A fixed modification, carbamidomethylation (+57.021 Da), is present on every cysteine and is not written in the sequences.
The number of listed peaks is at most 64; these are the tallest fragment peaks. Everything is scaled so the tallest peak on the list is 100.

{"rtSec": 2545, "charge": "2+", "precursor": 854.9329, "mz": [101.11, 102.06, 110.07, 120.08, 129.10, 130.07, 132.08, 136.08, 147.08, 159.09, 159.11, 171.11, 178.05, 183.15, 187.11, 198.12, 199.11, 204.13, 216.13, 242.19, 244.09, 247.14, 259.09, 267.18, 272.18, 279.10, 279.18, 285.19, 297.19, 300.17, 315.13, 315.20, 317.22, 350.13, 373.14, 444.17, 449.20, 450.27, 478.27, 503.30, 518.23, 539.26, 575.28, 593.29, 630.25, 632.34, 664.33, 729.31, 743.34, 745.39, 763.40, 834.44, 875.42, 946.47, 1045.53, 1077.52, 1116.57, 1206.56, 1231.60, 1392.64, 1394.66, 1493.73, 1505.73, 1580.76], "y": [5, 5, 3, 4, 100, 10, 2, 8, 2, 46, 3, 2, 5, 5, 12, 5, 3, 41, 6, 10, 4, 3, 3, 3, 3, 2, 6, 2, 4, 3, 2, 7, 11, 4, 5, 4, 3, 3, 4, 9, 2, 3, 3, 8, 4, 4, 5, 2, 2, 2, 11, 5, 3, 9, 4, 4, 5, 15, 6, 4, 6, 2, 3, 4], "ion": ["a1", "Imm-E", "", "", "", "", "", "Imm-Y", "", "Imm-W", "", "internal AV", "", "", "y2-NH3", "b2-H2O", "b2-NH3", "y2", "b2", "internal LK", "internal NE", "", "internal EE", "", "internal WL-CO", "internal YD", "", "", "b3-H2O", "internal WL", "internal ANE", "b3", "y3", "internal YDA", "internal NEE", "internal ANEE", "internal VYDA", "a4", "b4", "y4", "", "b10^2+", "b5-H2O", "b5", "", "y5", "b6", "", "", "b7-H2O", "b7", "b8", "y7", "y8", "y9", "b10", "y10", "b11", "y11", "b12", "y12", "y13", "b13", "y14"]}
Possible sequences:
  KSVYDAVANEEWLKG (0.99)
Modified residues: none; Calculated mass: 1707.8468 Da; Mass error: +2.6 ppm; Share of listed intensity explained: 67%; Backbone bonds with an ion: 12 of 14; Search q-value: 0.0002; Measured neutral mass: 1707.851 Da; Order not fixed by the main ion series: N9-E10, K14-G15

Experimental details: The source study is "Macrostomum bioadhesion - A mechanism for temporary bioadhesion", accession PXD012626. The origin of the sample is Macrostomum lignano. Conditions of this sample: strain: DV1; material: tail tissue; extract: deglycosylated. The protease used was Lys-N. Recorded with HCD fragmentation (instrument: Q Exactive).